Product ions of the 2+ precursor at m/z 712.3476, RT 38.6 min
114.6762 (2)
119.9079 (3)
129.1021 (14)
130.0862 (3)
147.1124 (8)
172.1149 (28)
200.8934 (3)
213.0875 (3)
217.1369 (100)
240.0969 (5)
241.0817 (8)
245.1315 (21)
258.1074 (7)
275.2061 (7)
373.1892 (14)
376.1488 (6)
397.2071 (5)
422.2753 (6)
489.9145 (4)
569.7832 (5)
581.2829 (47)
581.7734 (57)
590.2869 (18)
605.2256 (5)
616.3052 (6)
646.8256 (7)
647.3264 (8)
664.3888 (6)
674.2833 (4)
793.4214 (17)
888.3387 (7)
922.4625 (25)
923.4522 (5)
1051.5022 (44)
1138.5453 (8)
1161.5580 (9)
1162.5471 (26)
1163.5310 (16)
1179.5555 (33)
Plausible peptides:
* MIQEEEQNFKK	near certain
Modifications: none
Bonds covered: 8 of 10
From protein: Probable E3 ubiquitin-protein ligase TRIML2 (TRIML2, Q8N7C3)
Location: 93-103
Order not shown by the fragments: E6-N8
Peaks accounted for: a2 217.1369, y9-NH3^2 581.7734, y9-H2O^2 581.2829, y8 1051.5022, y9 1179.5555, y9-NH3 1162.5471, y7 922.4625, b2 245.1315, y9^2 590.2869, y6 793.4214, y1-H2O 129.1021, b3 373.1892, y9-H2O 1161.5580, y10^2 isotope 647.3264, y1 147.1124, y2 275.2061, internal QE 258.1074, y10^2 646.8256, y3 422.2753, internal QE-H2O 240.0969, y6^2 397.2071, y1-NH3 130.0862

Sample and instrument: The sample originates from Homo sapiens. Fragmentation mode: HCD.